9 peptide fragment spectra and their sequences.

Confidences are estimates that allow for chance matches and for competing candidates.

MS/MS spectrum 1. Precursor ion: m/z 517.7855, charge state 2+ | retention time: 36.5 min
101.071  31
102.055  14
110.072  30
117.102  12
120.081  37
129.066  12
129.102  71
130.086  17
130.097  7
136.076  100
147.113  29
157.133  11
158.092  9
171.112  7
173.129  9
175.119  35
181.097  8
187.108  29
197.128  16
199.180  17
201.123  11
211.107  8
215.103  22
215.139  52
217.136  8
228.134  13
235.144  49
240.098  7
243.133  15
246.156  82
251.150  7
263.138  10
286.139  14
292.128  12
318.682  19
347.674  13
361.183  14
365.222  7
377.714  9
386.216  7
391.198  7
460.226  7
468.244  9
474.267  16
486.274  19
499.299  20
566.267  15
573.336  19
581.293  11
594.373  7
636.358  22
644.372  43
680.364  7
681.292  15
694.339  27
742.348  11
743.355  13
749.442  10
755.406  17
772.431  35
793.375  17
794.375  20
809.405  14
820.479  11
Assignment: VYQAVIDAR
ID confidence: high, 99%
Chemical formula: C46H75N13O14
Theoretical neutral mass: 1033.5556 Da
Mass error: +0.8 ppm
Share of listed intensity explained: 37%
Backbone bonds with an ion: 7 of 8
Protein match: Uncharacterized protein DmX (Rbcn-3A, Q24593)
Peak assignments:
101.07	immonium Q
136.08	immonium Y
158.09	y1-NH3
175.12	y1
235.14	a2
246.16	y2
263.14	b2
361.18	y3
377.71	y7-H2O 2+
391.20	b3
474.27	y4
573.34	y5
644.37	y6
755.41	y7-NH3
772.43	y7

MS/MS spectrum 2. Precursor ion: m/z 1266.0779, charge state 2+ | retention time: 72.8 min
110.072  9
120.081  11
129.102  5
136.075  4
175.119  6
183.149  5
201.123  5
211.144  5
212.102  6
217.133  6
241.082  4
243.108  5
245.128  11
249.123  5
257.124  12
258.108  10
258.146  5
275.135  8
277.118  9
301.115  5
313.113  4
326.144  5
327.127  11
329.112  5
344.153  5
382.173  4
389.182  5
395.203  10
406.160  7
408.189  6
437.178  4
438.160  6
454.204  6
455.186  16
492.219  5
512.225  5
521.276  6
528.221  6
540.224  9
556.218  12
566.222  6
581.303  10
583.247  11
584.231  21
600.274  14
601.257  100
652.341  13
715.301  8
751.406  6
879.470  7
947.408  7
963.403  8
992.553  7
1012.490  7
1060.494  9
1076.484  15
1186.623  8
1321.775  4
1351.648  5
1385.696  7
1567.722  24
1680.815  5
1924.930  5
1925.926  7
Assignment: FEESNPFISEDEDIQVASVGYR
ID confidence: high, 99%
Chemical formula: C111H163N27O41
Theoretical neutral mass: 2530.1500 Da
Mass error: -3.4 ppm
Share of listed intensity explained: 26%
Backbone bonds with an ion: 13 of 21
Protein match: Eukaryotic translation initiation factor 3 subunit D-1 (eIF3d1, Q9VCK0)
Peak assignments:
120.08	immonium F
136.08	immonium Y
175.12	y1
249.12	a2
258.15	int. VAS
277.12	b2
395.20	y3
406.16	b3
581.30	y5
652.34	y6
751.41	y7
879.47	y8
947.41	b8-NH3
992.55	y9
1351.65	y12
1567.72	y14
1680.82	y15
1924.93	y17
1925.93	y17 isotope

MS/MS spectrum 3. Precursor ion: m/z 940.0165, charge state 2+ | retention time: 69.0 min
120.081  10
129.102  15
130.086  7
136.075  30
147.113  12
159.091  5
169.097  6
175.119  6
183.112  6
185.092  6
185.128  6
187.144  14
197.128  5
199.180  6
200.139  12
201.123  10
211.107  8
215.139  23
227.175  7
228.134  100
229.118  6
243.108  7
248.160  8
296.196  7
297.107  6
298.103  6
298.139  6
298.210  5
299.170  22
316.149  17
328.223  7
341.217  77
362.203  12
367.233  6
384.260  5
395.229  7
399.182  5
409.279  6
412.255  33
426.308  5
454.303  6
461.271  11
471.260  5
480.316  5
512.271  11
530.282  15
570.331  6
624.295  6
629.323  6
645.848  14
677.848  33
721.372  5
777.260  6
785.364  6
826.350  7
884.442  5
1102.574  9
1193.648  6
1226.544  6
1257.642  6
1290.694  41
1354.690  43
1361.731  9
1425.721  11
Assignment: INLIAPPLYVM(+15.99)TTSTTK
ID confidence: high, 99%
Chemical formula: C85H143N19O26S
Theoretical neutral mass: 1878.0172 Da
Mass error: +0.6 ppm
Share of listed intensity explained: 65%
Backbone bonds with an ion: 9 of 16
Protein match: Eukaryotic translation initiation factor 2 subunit 1 (eIF2alpha, P41374)
Peak assignments:
129.10	y1-H2O
130.09	y1-NH3
136.08	immonium Y
147.11	y1
169.10	int. AP
185.13	int. IA
199.18	int. LI-CO
200.14	a2
211.11	b2-NH3
227.18	int. LI
228.13	b2
248.16	y2
298.21	int. LIA
341.22	b3
412.26	int. NLIA
426.31	a4
454.30	b4
471.26	int. PPLY
570.33	int. PPLYV
629.32	y11 2+
645.85	y12-CH4SO 2+
677.85	y12 2+
721.37	y7-CH4SO
785.36	y7
884.44	y8
1257.64	y11
1290.69	y12-CH4SO
1354.69	y12
1361.73	y13-CH4SO
1425.72	y13

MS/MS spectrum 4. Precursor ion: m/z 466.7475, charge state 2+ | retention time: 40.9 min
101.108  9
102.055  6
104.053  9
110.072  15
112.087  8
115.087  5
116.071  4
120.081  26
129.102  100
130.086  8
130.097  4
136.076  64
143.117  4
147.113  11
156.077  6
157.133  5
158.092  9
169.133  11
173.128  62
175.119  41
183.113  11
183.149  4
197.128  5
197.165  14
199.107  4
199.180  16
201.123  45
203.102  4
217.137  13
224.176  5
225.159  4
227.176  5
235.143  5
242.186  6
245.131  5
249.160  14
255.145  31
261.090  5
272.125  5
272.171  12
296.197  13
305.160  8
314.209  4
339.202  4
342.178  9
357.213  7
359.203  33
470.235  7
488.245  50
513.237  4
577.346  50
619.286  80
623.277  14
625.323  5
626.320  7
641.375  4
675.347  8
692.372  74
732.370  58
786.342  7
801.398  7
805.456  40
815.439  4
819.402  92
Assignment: ISLMESPR
ID confidence: high, 99%
Chemical formula: C39H69N11O13S
Theoretical neutral mass: 931.4797 Da
Mass error: +0.8 ppm
Share of listed intensity explained: 51%
Backbone bonds with an ion: 7 of 7
Peak assignments:
102.06	immonium E
104.05	immonium M
112.09	immonium R-NH3
158.09	y1-NH3
173.13	a2
175.12	y1
183.11	b2-H2O
201.12	b2
217.14	int. LM-CO
245.13	int. LM
255.15	y2-NH3
261.09	int. ME
272.17	y2
296.20	b3-H2O
314.21	b3
342.18	y3-NH3
359.20	y3
470.24	y4-H2O
488.25	y4
619.29	y5
732.37	y6
801.40	y7-H2O
819.40	y7

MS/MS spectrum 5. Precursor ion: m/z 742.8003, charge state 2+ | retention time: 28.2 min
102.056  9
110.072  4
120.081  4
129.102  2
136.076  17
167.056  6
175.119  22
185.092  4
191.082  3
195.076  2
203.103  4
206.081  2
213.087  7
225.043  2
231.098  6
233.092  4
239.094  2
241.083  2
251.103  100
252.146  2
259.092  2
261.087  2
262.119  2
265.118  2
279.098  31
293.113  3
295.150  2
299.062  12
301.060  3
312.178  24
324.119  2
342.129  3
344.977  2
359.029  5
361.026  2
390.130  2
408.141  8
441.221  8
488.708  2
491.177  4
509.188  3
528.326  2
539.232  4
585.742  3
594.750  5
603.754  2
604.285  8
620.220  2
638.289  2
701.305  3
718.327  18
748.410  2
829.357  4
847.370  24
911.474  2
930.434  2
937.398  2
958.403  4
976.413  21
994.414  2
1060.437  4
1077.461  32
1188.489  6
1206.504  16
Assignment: DYETEENYEHR
ID confidence: high, 99%
Chemical formula: C62H85N17O26
Theoretical neutral mass: 1483.5852 Da
Mass error: +0.6 ppm
Share of listed intensity explained: 84%
Backbone bonds with an ion: 9 of 10
Protein match: Serine/threonine-protein kinase PITSLRE (Pitslre, Q9VPC0)
Peak assignments:
102.06	immonium E
110.07	immonium H
136.08	immonium Y
175.12	y1
203.10	int. ET-CO
213.09	int. ET-H2O
231.10	int. ET
241.08	int. EE-H2O
251.10	a2
259.09	int. EE
261.09	b2-H2O
265.12	int. YE-CO
279.10	b2
293.11	int. YE
295.15	y2-NH3
312.18	y2
390.13	b3-H2O
408.14	b3
441.22	y3
488.71	y7 2+
491.18	b4-H2O
509.19	b4
539.23	y8 2+
594.75	y9-H2O 2+
603.75	y9 2+
604.29	y4
620.22	b5-H2O
701.31	y5-NH3
718.33	y5
829.36	y6-H2O
847.37	y6
958.40	y7-H2O
976.41	y7
1060.44	y8-NH3
1077.46	y8
1188.49	y9-H2O
1206.50	y9

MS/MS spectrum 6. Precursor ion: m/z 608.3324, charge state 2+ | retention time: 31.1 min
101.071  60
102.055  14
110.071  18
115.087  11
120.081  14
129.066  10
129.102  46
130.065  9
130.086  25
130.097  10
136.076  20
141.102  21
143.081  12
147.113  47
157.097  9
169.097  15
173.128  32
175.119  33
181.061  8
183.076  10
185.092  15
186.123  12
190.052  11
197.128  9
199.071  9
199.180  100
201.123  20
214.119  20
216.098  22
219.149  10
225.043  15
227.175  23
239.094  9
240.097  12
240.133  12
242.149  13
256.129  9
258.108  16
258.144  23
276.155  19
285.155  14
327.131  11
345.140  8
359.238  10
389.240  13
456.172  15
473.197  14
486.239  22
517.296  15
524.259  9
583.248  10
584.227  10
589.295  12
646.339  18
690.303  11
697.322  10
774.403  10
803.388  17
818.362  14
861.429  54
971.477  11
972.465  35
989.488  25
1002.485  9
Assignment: LLQSQEQIEK
ID confidence: high, 99%
Chemical formula: C52H90N14O19
Theoretical neutral mass: 1214.6507 Da
Mass error: -0.3 ppm
Share of listed intensity explained: 50%
Backbone bonds with an ion: 8 of 9
Protein match: Structural maintenance of chromosomes protein 5 (SMC5, Q8IPT2)
Peak assignments:
101.07	immonium Q
102.06	immonium E
129.10	y1-H2O
130.09	y1-NH3
147.11	y1
199.18	a2
227.18	b2
258.14	y2-H2O
276.16	y2
327.13	int. SQE-H2O
345.14	int. SQE
389.24	y3
473.20	int. QSQE
486.24	y8-H2O 2+
517.30	y4
646.34	y5
774.40	y6
861.43	y7
971.48	y8-H2O
972.47	y8-NH3
989.49	y8

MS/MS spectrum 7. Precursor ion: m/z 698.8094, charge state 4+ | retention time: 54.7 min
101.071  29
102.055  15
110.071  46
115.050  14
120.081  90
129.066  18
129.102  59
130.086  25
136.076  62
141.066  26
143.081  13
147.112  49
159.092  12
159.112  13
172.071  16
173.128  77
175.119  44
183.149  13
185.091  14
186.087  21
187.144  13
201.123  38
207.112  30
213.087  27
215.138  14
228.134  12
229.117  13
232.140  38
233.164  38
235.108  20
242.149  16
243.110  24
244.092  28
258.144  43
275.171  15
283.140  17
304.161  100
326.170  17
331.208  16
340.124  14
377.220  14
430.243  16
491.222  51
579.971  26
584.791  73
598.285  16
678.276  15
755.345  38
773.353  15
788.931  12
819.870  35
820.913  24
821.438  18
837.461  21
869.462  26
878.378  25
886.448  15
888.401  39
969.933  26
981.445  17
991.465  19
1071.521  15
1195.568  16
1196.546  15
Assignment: GGAGNGDPDLYHSLINDDYRDQDER
ID confidence: fairly high, 90%
Chemical formula: C115H170N36O46
Theoretical neutral mass: 2791.2070 Da
Mass error: +0.5 ppm
Share of listed intensity explained: 33%
Backbone bonds with an ion: 10 of 24
Protein match: FI21118p1 (Dmel\CG4887, Q9VPY4)
Peak assignments:
101.07	immonium Q
102.06	immonium E
110.07	immonium H
115.05	b2
136.08	immonium Y
175.12	y1
186.09	b3
243.11	b4
304.16	y2
326.17	int. PDL
340.12	b5-NH3
491.22	y7 2+
755.35	y18 3+
819.87	y13 2+
888.40	y14 2+
969.93	y15 2+
981.45	y7

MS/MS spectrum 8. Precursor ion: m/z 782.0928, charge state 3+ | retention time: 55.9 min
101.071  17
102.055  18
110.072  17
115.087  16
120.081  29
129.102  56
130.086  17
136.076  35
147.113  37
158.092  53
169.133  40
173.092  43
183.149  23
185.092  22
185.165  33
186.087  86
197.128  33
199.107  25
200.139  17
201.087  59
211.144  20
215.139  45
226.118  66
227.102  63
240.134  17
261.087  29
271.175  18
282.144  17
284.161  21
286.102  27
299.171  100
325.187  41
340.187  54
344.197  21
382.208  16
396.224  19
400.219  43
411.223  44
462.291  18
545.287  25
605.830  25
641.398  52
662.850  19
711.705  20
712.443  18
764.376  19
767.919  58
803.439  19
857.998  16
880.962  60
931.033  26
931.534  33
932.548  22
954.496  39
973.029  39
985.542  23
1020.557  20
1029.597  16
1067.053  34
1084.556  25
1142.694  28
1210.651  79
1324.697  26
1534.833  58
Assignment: NALTPELAPINPQSADNVRPVK
ID confidence: fairly high, 90%
Chemical formula: C102H170N30O33
Theoretical neutral mass: 2343.2547 Da
Mass error: +0.8 ppm
Share of listed intensity explained: 46%
Backbone bonds with an ion: 10 of 21
Protein match: LD20667p (Zir, Q9VPI9)
Peak assignments:
101.07	immonium Q
102.06	immonium E
129.10	y1-H2O
130.09	y1-NH3
147.11	y1
158.09	a2
186.09	b2
271.18	a3
282.14	b3-NH3
299.17	b3
325.19	int. PIN
340.19	int. PEL
382.21	b4-H2O
396.22	int. APIN
400.22	b4
411.22	int. PELA
605.83	y11 2+
662.85	y12 2+
712.44	y6
767.92	y14 2+
803.44	y15 2+
973.03	y18 2+
985.54	y9
1210.65	y11
1324.70	y12
1534.83	y14

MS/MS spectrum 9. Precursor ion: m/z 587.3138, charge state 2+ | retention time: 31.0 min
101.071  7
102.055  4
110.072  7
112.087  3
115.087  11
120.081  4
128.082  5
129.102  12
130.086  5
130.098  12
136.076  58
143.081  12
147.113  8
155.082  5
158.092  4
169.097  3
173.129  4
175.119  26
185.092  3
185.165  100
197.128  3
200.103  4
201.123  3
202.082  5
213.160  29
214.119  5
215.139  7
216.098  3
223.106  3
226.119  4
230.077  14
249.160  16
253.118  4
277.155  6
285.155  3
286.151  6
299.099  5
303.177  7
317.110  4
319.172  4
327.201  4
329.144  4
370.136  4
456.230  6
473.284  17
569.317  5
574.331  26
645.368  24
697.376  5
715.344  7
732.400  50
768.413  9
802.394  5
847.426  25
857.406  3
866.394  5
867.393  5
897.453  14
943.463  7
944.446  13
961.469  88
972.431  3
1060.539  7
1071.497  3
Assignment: LVNDSATGLQR
ID confidence: high, 99%
Chemical formula: C48H84N16O18
Theoretical neutral mass: 1172.6149 Da
Mass error: -1.6 ppm
Share of listed intensity explained: 63%
Backbone bonds with an ion: 9 of 10
Protein match: Activated Cdc42 kinase Ack (Ack, Q9VZI2)
Peak assignments:
101.07	immonium Q
112.09	immonium R-NH3
158.09	y1-NH3
175.12	y1
185.17	a2
202.08	int. ND-CO
213.16	b2
214.12	int. VN
230.08	int. ND
286.15	y2-NH3
299.10	int. NDS-H2O
303.18	y2
317.11	int. NDS
327.20	b3
329.14	int. VND
473.28	y4
574.33	y5
645.37	y6
732.40	y7
847.43	y8
943.46	y9-H2O
944.45	y9-NH3
961.47	y9
1060.54	y10

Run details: Biological source: Drosophila melanogaster. Digestion protease: trypsin. Fragmentation by HCD; spectra measured on Q Exactive.